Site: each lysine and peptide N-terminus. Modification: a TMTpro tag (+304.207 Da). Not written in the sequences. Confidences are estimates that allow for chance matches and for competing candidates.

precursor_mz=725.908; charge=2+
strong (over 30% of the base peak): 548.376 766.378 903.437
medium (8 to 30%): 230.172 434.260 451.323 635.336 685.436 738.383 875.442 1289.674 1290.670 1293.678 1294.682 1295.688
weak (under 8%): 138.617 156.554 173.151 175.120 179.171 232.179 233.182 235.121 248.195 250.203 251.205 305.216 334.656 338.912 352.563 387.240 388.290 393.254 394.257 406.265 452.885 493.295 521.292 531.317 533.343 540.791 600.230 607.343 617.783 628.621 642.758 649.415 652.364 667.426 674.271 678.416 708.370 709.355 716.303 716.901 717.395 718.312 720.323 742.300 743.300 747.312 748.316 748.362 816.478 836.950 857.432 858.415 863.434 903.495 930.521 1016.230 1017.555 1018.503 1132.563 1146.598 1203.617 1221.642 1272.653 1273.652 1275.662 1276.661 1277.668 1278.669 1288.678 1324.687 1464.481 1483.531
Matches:
1. ESNMHPK, secure
PTMs: only the fixed ones | Formula: C50[13C]14H105N13[15N]4O18S | Calculated monoisotopic mass: 1449.7895 Da | Share of listed intensity explained: 60% | Cleavages seen: 6 of 6 | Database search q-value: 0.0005
Assigned peaks:
y1: 451.323
y2: 548.376
y3: 685.436
y4: 816.478
y5: 930.521
y6: 1017.555
b1: 434.260
b2: 521.292
b3: 635.336
b4: 766.378
b5: 903.437
y3-H2O: 667.426
b4-H2O: 748.362
a1: 406.265
a2: 493.295
a3: 607.343
a4: 738.383
a5: 875.442
p-H2O++: 716.901
p-NH3++: 717.395
HP internal: 235.121
cleaved tag: 305.216

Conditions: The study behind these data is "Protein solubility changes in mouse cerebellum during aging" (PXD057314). Organism of origin: Mus musculus. Sample details: run type: fraction series; material: cerebellum; fraction: 64. Digestion of the proteins employed trypsin. The mass spectrometer used was Orbitrap Exploris 480, with HCD as the fragmentation method.